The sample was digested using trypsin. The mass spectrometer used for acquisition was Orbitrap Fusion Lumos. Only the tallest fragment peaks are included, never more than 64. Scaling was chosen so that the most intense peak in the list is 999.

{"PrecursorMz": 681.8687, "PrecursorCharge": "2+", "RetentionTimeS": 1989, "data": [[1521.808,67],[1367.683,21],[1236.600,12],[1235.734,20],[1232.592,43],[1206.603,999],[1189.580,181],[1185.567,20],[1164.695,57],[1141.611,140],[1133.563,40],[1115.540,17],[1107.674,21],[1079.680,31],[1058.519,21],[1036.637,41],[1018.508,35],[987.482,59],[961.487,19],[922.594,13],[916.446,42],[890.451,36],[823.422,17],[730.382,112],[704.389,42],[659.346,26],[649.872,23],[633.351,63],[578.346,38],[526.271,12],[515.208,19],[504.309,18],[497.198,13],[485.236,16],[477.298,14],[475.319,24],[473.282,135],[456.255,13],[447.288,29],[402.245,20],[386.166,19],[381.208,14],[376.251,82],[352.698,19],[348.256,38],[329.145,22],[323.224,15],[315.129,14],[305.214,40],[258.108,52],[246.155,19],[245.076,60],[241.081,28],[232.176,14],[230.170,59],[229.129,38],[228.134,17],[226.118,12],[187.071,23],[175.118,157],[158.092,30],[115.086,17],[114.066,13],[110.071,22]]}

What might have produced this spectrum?
(+304.21)-AAGEAGEAGVAR
Chance of being right: 99%

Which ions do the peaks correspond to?
158.092	y1-NH3
175.118	y1
228.134	AGV internal
229.129	y2-NH3
246.155	y2
258.108	AGE internal
305.214	whole tag
315.129	GEAG internal
329.145	AGEA internal
348.256	a1
376.251	b1
402.245	y4
447.288	b2
456.255	y5-NH3
473.282	y5
485.236	y11-H2O++
504.309	b3
633.351	b4
659.346	y7
704.389	b5
730.382	y8
890.451	b7
916.446	y10
961.487	b8
987.482	y11
1018.508	b9

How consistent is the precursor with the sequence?
m/z calculated: 681.8685. Resulting error: +0.3 ppm.

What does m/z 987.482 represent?
It is y11 at m/z 987.482: the last 11 residues (AGEAGEAGVAR), charge 1+.